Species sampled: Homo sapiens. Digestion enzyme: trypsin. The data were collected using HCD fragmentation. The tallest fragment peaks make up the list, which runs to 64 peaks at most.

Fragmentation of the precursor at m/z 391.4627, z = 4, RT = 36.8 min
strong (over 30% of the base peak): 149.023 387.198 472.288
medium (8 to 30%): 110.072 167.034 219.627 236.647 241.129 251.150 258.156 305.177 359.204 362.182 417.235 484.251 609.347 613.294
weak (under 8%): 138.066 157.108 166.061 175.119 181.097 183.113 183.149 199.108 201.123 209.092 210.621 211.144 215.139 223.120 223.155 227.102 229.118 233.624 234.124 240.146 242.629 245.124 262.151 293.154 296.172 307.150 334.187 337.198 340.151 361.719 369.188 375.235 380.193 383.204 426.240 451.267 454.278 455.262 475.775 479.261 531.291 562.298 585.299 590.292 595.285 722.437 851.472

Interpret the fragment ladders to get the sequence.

The uncharged mass of the precursor at m/z 391.4627 (4+) is 1561.822 Da.

The y series goes from the C-terminus, and its starting value is water plus a proton (19.018):
y1 175.119: +156.101 = R
y2 262.151: +87.032 = S
y3 375.235: +113.084 = L/I
y4 472.288: +97.053 = P
y5 609.347: +137.059 = H
y6 722.437: +113.090 = L/I
y7 851.472: +129.035 = E
MH+ exceeds the last y ion by 711.36, corresponding to a gap that this step does not resolve

b ions, from the N-terminus, starting at a proton (1.007):
b2 258.156: +257.149 = a mass that would fit E + K, or R + T
b3 387.198: +129.042 = E
b4 484.251: +97.053 = P
b5 613.294: +129.043 = E

Given the precursor mass, the b ion at 613.294 and the y ion at 851.472 break bonds that are 99.07 apart: V

The steps fix (257.149 Da)EPEVELHPLSR, where a mass stands for residues that they leave open. Each L may be isoleucine.

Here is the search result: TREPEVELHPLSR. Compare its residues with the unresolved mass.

TR weighs 257.149, for the gap of 257.149.
Peptide mass: 1561.821 Da (calculated).

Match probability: 99%
Fragment assignments: 472.288 [y4] | 387.198 [b3] | 110.072 [immonium H] | 613.294 [b5] | 305.177 [y5++] | 609.347 [y5] | 258.156 [b2] | 251.150 [LH internal] | 241.129 [b2-NH3] | 484.251 [b4] | 417.235 [y7-H2O++] | 359.204 [a3] | 236.647 [y4++] | 362.182 [ELH-H2O internal] | 475.775 [y8++] | 722.437 [y6] | 229.118 [EV internal] | 375.235 [y3] | 262.151 [y2] | 175.119 [y1] | 201.123 [LS internal] | 369.188 [b3-H2O] | 242.629 [b4++] | 585.299 [a5] | 296.172 [y5-H2O++] | 380.193 [ELH internal] | 227.102 [EP internal] | 383.204 [REP internal] | 455.262 [y4-NH3] | 361.719 [y6++] | 531.291 [y9-H2O++] | 595.285 [b5-H2O] | 209.092 [EP-H2O internal] | 426.240 [y7++] | 223.155 [LH-CO internal] | 454.278 [y4-H2O] | 233.624 [b4-H2O++] | 183.113 [LS-H2O internal] | 183.149 [PL-CO internal] | 199.108 [EP-CO internal] | 307.150 [b5++] | 479.261 [VELH internal] | 851.472 [y7] | 245.124 [y2-NH3] | 211.144 [PL internal] | 157.108 [y1-H2O] | 240.146 [b2-H2O]